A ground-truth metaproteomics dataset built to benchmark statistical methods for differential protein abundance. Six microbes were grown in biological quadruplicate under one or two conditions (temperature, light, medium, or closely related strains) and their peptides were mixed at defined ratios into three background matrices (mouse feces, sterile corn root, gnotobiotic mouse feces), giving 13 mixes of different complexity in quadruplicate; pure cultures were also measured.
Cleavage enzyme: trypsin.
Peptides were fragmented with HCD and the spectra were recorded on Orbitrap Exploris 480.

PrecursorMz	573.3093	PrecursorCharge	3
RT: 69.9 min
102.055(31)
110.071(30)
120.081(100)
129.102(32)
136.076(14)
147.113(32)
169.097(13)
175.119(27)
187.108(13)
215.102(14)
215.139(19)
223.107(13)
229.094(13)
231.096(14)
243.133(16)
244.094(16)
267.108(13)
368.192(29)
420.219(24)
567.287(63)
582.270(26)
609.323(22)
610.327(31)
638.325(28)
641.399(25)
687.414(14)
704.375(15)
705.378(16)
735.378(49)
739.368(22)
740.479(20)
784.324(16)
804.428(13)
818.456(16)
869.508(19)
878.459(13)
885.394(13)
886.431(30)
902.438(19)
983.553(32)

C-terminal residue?
Arginine, i.e. R.

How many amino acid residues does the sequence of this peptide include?
It has 16 residues.

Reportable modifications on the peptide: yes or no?
No modification to report.

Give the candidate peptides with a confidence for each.
KALNTLVENPAFTGSR (very strong)

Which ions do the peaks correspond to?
[(175.12, "y(1)"), (420.22, "y(4)"), (567.29, "y(5)"), (638.33, "y(6)"), (735.38, "y(7)"), (368.19, "y(7) 2+"), (641.40, "b(6)"), (869.51, "b(8)"), (983.55, "b(9)"), (169.10, "int PA"), (215.14, "int TL"), (244.09, "int EN"), (102.06, "Imm-E"), (120.08, "Imm-F")]

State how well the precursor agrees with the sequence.
Theoretical m/z 573.3126; mass error -5.7 ppm.